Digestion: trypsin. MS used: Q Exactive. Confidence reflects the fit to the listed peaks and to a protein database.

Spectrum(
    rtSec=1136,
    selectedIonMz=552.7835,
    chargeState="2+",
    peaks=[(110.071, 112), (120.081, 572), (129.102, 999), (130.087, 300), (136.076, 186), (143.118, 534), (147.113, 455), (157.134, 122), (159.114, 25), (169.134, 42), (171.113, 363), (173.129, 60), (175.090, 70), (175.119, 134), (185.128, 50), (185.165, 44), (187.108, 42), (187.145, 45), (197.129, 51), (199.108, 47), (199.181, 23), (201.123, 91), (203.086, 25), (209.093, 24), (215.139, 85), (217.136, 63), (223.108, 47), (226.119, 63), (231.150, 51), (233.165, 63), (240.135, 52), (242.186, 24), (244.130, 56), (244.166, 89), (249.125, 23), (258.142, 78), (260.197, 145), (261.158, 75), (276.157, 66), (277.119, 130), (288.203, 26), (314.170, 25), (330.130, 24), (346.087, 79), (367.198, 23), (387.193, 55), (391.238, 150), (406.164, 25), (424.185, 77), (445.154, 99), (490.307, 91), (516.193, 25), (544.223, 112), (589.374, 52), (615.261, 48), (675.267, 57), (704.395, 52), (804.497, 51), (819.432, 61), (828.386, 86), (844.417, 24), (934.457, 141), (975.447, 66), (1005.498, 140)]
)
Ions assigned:
147.113 → y1 +K
260.197 → y2 +I
391.238 → y3 +M
490.307 → y4 +V
589.374 → y5 +V
704.395 → y6 +D
819.432 → y7 +D
934.457 → y8 +D
1005.498 → y9 +A
171.113 → b2 +VA
516.193 → b5 +DDD
615.261 → b6 +V
129.102 → y1-18
130.087 → y1-17
242.186 → y2-18
143.118 → a2
258.142 → a3
314.170 → internal DVV
330.130 → internal DDV
346.087 → internal DDD
445.154 → internal DDDV
Interpretation: VADDDVVMIK
Reliability: 99%
PTMs: none
Mass error: -0.7 ppm
Share of listed intensity explained: 55%
Bonds covered: 9 of 9
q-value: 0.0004